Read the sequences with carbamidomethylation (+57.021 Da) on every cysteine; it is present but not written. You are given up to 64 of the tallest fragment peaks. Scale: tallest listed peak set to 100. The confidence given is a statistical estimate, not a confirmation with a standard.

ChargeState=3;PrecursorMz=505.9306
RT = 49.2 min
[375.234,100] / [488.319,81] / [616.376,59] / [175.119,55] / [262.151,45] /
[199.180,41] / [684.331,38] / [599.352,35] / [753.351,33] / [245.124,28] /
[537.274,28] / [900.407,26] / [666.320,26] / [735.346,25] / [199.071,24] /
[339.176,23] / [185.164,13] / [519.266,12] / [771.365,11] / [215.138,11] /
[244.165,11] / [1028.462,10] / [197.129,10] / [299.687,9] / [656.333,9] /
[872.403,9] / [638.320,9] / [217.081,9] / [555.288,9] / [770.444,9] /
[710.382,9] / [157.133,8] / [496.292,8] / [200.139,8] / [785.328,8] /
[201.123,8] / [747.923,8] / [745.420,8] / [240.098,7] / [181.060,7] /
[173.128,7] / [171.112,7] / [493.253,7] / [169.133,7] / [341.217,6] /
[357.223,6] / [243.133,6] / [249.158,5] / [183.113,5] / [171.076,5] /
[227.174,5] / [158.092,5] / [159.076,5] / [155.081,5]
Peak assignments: y1 = 175.119; y2 = 262.151; y3 = 375.234; y4 = 488.319; y5 = 616.376; y6 = 745.420; b2 = 171.112; b7 = 771.365; b8 = 900.407; b9 = 1028.462; y1-NH3 = 158.092; y2-NH3 = 245.124; y3-H2O = 357.223; y5-NH3 = 599.352; y5-H2O++ = 299.687; b7-H2O = 753.351; int. LS-CO = 173.128; int. LS-H2O = 183.113; int. LL-CO = 199.180; int. LS = 201.123; int. LL = 227.174
Best candidate: GLDEERAEQLLSR
ID confidence: secure, 99%
Modifications: none
Elemental formula: C62H106N20O24
Bonds covered: 7 of 12
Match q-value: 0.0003
Order not fixed by the main ion series: G1-L2, D3-A7

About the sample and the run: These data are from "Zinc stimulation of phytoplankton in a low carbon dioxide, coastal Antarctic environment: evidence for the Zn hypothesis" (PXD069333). The sample: organism: marine phytoplankton community (marine metagenome); material: seawater particulate biomass on GFF filter; setting: coastal Antarctic surface ocean, shipboard incubation; treatment: unamended control. Digestion protease: trypsin. Mass spectrometer: Orbitrap Fusion.